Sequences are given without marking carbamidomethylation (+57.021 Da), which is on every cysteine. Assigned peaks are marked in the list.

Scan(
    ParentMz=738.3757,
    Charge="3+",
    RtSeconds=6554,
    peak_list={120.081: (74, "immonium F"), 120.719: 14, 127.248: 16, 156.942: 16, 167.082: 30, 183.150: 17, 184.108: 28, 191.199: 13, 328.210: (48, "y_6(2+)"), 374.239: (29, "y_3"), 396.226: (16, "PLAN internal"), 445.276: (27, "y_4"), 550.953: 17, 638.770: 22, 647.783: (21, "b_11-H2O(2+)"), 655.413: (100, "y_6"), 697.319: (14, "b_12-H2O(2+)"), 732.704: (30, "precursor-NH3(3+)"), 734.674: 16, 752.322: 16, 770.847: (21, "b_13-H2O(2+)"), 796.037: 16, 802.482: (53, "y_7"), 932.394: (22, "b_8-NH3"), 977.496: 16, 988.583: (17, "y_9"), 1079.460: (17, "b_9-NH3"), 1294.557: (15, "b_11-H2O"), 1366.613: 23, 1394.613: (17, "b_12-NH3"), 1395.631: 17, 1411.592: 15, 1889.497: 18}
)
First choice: QMEAFREGFESVFPLANLK (90%)
Monoisotopic mass: 2212.0987 Da
Precursor error: +3.0 ppm
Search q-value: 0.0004
Observed mass: 2212.105 Da
Order taken from the database: Q1-E10, S11-V12, P14-L15, N17-K19

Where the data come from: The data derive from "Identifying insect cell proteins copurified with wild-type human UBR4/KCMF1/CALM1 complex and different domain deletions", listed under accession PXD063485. Source species: Trichoplusia ni. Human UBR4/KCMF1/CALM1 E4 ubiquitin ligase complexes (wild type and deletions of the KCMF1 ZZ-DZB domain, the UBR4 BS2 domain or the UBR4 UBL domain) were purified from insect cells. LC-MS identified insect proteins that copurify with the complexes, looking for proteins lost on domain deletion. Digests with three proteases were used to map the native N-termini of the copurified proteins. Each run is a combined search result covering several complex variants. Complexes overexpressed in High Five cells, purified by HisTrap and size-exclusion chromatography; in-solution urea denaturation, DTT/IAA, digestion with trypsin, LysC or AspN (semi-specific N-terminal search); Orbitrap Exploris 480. The sample: strain: High Five cells; material: purified recombinant human UBR4/KCMF1/CALM1 complex with copurified insect proteins; extract: HisTrap affinity and size-exclusion purification. Digestion was done with trypsin. The fragmentation method was HCD, and the measurements were made on Orbitrap Exploris 480.